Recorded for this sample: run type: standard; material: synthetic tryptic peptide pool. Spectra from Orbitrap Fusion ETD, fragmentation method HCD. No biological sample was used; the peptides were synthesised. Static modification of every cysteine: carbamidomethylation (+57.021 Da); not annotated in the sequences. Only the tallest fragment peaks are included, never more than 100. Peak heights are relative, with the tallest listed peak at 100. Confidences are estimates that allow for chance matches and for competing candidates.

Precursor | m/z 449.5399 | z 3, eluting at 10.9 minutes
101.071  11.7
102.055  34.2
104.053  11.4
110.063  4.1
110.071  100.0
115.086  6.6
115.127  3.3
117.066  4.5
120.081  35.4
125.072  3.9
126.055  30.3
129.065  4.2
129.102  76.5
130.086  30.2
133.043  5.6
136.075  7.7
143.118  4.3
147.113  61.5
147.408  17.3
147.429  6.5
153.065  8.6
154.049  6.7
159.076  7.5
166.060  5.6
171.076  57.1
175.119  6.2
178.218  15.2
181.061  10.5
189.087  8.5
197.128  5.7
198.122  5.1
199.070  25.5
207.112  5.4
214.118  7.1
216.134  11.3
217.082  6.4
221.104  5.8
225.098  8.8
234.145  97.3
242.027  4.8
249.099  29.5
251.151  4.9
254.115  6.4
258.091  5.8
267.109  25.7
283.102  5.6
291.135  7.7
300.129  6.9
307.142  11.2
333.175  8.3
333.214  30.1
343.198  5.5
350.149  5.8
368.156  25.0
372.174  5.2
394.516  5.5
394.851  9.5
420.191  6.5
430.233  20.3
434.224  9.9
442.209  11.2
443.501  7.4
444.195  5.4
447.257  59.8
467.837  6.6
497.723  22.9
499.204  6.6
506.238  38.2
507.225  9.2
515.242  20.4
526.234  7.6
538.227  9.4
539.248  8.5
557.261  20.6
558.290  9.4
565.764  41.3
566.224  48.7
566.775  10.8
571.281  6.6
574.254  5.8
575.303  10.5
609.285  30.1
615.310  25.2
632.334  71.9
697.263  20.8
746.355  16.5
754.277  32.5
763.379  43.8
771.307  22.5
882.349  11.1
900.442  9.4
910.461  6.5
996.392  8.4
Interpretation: ESTEHMGQNVSK
P(correct): 99%
Modifications: none
Peptide ends: one end was not made by the enzyme
Stretches of unproven order: G7-Q8
Fragment ions:
  101.071 imm. Q
  102.055 a1
  104.053 imm. M
  110.071 imm. H
  129.102 y1-H2O
  130.086 y1-NH3
  147.113 y1
  189.087 a2
  199.070 b2-H2O
  214.118 int. NV
  216.134 y2-H2O
  217.082 b2
  234.145 y2
  249.099 int. EH-H2O
  267.109 int. EH
  300.129 int. GQN
  333.214 y3
  350.149 int. TEH-H2O
  368.156 int. TEH
  430.233 y4-NH3
  442.209 y8-NH3²⁺
  447.257 y4
  499.204 int. TEHM
  506.238 y9-H2O²⁺
  515.242 y9²⁺
  557.261 y10-NH3²⁺
  558.290 y5-NH3
  565.764 y10²⁺
  566.224 b5-H2O
  609.285 y11²⁺
  615.310 y6-NH3
  632.334 y6
  697.263 b6-H2O
  746.355 y7-NH3
  754.277 b7-H2O
  763.379 y7
  882.349 b8-H2O
  900.442 y8
  996.392 b9-H2O